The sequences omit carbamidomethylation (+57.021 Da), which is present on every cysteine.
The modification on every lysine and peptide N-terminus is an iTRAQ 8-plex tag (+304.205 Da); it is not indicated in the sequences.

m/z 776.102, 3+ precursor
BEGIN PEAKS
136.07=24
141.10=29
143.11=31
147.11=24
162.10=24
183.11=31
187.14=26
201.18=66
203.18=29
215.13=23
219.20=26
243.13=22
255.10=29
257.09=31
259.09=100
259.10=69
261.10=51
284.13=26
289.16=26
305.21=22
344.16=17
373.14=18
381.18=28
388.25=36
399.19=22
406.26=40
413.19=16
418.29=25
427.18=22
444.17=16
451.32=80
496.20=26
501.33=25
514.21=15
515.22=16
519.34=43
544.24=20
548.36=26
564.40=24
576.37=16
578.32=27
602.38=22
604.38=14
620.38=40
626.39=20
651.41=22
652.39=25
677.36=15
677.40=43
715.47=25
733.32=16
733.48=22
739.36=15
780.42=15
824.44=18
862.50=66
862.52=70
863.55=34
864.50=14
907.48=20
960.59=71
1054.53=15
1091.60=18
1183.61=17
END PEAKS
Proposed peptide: SWVFTEQALPADLLK (almost certain)
Theoretical neutral mass: 2325.3194 Da
Share of listed intensity explained: 19%
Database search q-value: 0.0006
Precursor neutral mass: 2325.284 Da
Order taken from the database: S1-W2, T5-L9, A11-L13
Fragment annotation:
305.21  intact tag
388.25  y4-NH3(2+)
451.32  y1
564.40  y2
578.32  b2
677.40  b3
824.44  b4
863.55  y5
960.59  y6

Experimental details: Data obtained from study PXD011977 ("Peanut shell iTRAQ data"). The sample was prepared from Arachis hypogaea. Sample conditions: run type: fraction series; material: shell; extract: high-pH reversed-phase peptide fraction; itraq channels: mixed treatment conditions. Protein cleavage by trypsin. Source instrument: TripleTOF 5600.